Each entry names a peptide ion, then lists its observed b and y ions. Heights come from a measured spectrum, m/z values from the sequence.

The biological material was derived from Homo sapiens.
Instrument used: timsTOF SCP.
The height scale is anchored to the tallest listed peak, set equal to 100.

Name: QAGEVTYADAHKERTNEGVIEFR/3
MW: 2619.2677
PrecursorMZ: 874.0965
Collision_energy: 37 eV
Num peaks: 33
257.124 24 b(3)+
322.187 100 y(2)+
386.167 70 b(4)+
451.230 24 y(3)+
485.235 37 b(5)+
564.314 9 y(4)+
586.283 34 b(6)+
610.823 25 y(10)++
663.382 16 y(5)+
675.344 23 y(11)++
720.404 43 y(6)+
739.392 48 y(12)++
749.346 24 b(7)+
778.876 16 b(14)++
807.921 22 y(13)++
820.384 7 b(8)+
843.440 80 y(14)++
849.446 7 y(7)+
886.422 13 b(16)++
900.953 20 y(15)++
935.411 18 b(9)+
936.472 33 y(16)++
979.454 11 b(18)++
1006.448 21 b(10)+
1018.003 32 y(17)++
1028.988 19 b(19)++
1064.537 23 y(9)+
1068.527 61 y(18)++
1118.061 25 y(19)++
1182.583 20 y(20)++
1211.093 20 y(21)++
1220.638 17 y(10)+
1246.612 8 y(22)++

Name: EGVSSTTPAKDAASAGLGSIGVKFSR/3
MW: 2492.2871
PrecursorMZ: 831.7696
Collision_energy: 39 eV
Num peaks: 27
286.140 39 b(3)+
347.206 58 y(6)++
403.748 38 y(7)++
409.219 100 y(3)+
447.264 25 y(8)++
475.775 63 y(9)++
532.317 46 y(10)++
537.314 43 y(4)+
560.827 45 y(11)++
561.251 25 b(6)+
572.778 41 b(12)++
596.346 24 y(12)++
639.862 38 y(13)++
662.299 22 b(7)+
675.380 25 y(14)++
693.404 42 y(6)+
715.842 35 b(16)++
806.488 25 y(7)+
830.389 19 b(9)+
832.460 30 y(17)++
844.410 54 b(19)++
893.520 37 y(8)+
900.952 30 b(20)++
916.505 39 y(19)++
950.542 34 y(9)+
1073.511 14 b(11)+
1120.647 17 y(11)+

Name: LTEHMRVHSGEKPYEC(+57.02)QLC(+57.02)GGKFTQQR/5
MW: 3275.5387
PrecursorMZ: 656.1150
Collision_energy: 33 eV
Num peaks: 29
215.139 13 b(2)+
303.178 19 y(2)+
344.182 29 b(3)+
384.695 33 b(6)++
404.227 39 y(6)++
431.236 8 y(3)+
461.249 21 y(8)++
481.241 8 b(4)+
502.758 28 b(8)++
532.284 52 y(4)+
541.264 7 y(9)++
574.785 41 b(10)++
597.806 24 y(10)++
639.306 38 b(11)++
679.352 100 y(5)+
703.354 14 b(12)++
741.851 33 y(12)++
768.382 10 b(6)+
806.372 21 y(13)++
807.447 20 y(6)+
833.412 15 b(14)++
864.469 21 y(7)+
867.451 15 b(7)+
887.904 25 y(14)++
921.490 25 y(8)+
936.430 19 y(15)++
977.949 8 b(16)++
1004.509 21 b(8)+
1081.521 12 y(9)+